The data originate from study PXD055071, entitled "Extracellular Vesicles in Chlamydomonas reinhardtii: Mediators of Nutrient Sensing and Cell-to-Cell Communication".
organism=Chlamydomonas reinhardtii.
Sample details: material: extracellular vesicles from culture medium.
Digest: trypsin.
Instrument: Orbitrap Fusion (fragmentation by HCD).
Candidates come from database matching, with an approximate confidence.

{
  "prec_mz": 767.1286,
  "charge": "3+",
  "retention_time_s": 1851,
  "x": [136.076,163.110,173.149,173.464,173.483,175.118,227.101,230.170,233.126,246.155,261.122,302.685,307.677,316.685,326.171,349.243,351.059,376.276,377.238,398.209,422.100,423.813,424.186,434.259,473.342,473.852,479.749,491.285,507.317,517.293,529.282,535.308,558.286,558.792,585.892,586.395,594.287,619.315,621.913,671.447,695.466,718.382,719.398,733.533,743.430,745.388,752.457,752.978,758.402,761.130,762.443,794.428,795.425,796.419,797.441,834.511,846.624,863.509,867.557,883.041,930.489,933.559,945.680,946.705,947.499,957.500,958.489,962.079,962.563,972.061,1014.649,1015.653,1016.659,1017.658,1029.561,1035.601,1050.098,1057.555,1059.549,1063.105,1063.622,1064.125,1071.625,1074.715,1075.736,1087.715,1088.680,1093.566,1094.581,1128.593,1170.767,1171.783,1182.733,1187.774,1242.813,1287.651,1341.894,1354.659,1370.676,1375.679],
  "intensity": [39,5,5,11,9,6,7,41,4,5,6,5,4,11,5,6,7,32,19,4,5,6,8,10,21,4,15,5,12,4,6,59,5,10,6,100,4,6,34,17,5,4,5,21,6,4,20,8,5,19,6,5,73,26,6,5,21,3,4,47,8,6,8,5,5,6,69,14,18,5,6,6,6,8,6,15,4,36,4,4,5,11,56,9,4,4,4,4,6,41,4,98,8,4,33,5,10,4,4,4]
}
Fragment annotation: 376.28 -> y1 +K[+229.1629], 733.53 -> y2 +K[+229.1629], 846.62 -> y3 +L, 423.81 -> y3++, 945.68 -> y4 +V, 473.34 -> y4++, 1171.78 -> y6 +PE, 586.40 -> y6++, 1242.81 -> y7 +A, 621.91 -> y7++, 1341.89 -> y8 +V, 671.45 -> y8++, 752.98 -> y9++ +Y, 834.51 -> y10++ +Y, 883.04 -> y11++ +P, 933.56 -> y12++ +T, 962.08 -> y13++ +G, 377.24 -> b1 +[+229.1629]-F, 434.26 -> b2 +G, 535.31 -> b3 +T, 795.43 -> b5 +PY, 958.49 -> b6 +Y, 1057.56 -> b7 +V, 1128.59 -> b8 +A, 962.56 -> b13++, 517.29 -> b3-H2O, 349.24 -> a1, 507.32 -> a3, 930.49 -> a6, 1029.56 -> a7, 761.13 -> precursor-H2O+++, 227.10 -> internal-PE, 261.12 -> internal-PY, 326.17 -> internal-PEV, 424.19 -> internal-PYY, 136.08 -> imm. Y, 230.17 -> tag ion
Peptide call: [+229.1629]-FGTPYYVAPEVLK[+229.1629]K[+229.1629] (0.99)
Error: +1.9 ppm
Explained intensity: 68%
Bond coverage: 12 of 13
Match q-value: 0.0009
Protein: Calcium-dependent protein kinase (CHLRE_13g571700v5, A8HSJ3)
Protein positions: 228-241
Neutral mass: 2298.364 Da
Residues whose order the peaks leave open: P9-E10